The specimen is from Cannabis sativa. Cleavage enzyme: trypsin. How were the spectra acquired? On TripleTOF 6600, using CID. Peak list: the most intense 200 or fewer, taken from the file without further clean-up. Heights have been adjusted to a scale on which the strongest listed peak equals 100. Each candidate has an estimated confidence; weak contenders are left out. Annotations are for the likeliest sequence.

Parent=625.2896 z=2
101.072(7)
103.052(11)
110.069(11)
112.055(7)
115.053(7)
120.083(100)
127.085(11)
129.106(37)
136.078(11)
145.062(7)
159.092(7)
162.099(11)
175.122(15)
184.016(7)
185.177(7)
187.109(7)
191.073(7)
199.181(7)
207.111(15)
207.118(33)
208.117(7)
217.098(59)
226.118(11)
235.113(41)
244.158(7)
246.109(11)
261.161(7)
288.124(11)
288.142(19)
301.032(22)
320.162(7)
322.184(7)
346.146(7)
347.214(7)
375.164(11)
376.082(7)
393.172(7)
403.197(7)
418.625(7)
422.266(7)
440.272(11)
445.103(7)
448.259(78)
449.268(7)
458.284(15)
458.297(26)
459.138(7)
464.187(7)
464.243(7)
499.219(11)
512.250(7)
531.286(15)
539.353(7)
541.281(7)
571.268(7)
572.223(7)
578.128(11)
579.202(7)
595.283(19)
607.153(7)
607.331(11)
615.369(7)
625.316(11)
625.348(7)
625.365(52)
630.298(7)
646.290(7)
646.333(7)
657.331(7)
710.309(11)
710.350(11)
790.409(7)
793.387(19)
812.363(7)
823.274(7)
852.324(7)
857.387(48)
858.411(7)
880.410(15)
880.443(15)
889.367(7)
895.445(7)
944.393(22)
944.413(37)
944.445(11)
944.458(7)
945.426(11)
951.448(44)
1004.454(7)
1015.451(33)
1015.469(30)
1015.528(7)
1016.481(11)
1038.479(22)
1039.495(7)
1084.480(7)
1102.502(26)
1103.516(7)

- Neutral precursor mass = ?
  The neutral mass is 1248.565 Da, from (m/z − 1.00728) × 2.

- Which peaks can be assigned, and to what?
  448.259 -> y4 | 595.283 -> y5 | 710.309 -> y6 | 857.387 -> y7 | 944.413 -> y8 | 1015.451 -> y9 | 1102.502 -> y10 | 393.172 -> b4 | 793.387 -> y7-CH4SO | 880.410 -> y8-CH4SO | 951.448 -> y9-CH4SO | 499.219 -> y9-H2O²⁺ | 1038.479 -> y10-CH4SO | 1084.480 -> y10-H2O | 217.098 -> b2-H2O | 375.164 -> b4-H2O | 207.111 -> a2 | 246.109 -> int. SAS | 120.083 -> imm F

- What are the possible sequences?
  FSASFDM[+15.9949]PGFK [98%]

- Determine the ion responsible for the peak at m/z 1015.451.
  m/z 1015.451: y9, the last 9 residues (ASFDMPGFK), charge 1+.

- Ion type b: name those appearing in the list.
  b4.

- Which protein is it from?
  Serine hydroxymethyltransferase (A0A803Q6L6), residues 416 to 426 (not unique: other genes encoding it, 1).

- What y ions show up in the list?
  y4, y5, y6, y7, y8, y9 and y10.